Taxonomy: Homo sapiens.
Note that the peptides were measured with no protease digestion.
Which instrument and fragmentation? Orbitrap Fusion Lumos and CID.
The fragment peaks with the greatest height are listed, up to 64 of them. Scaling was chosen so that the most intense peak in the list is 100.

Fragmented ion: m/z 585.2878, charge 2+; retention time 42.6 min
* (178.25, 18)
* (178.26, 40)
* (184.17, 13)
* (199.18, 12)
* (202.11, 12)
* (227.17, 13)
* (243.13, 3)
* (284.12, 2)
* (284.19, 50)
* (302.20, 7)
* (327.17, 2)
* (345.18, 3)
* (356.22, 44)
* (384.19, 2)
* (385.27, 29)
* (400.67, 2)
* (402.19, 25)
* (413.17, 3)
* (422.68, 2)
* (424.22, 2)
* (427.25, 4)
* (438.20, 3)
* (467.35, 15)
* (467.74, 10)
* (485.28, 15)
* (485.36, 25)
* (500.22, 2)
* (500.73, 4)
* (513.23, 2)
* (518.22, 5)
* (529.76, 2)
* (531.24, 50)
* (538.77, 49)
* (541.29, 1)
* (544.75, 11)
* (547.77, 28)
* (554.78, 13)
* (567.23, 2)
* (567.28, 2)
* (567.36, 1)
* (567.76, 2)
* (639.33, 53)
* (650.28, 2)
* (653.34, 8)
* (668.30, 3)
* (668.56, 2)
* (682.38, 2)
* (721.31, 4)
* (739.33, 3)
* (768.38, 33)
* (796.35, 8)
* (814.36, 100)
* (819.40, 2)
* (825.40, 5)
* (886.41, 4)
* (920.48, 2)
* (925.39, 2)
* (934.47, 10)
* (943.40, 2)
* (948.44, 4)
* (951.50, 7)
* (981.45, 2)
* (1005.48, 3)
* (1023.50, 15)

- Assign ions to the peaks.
  y4 345.18, y5 402.19, y6 531.24, y9 814.36, y10 943.40, b2 227.17, b3 356.22, b6 639.33, b7 768.38, b8 825.40, b10 1023.50, y4-H2O 327.17, y5-H2O 384.19, y6-H2O 513.23, y9-H2O 796.35, y10-H2O 925.39, b10-H2O 1005.48, a2 199.18, int IE 243.13, int EPG 284.12, int EPGE 413.17

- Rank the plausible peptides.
  IIEPGEEGPTAG
Assignment confidence: 0.99
Next best: nothing close

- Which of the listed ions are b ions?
  b2, b3, b6, b7, b8 and b10.

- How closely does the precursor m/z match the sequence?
  m/z (calc) = 585.2879; error = -0.1 ppm.

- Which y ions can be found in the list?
  y4, y5, y6, y9 and y10.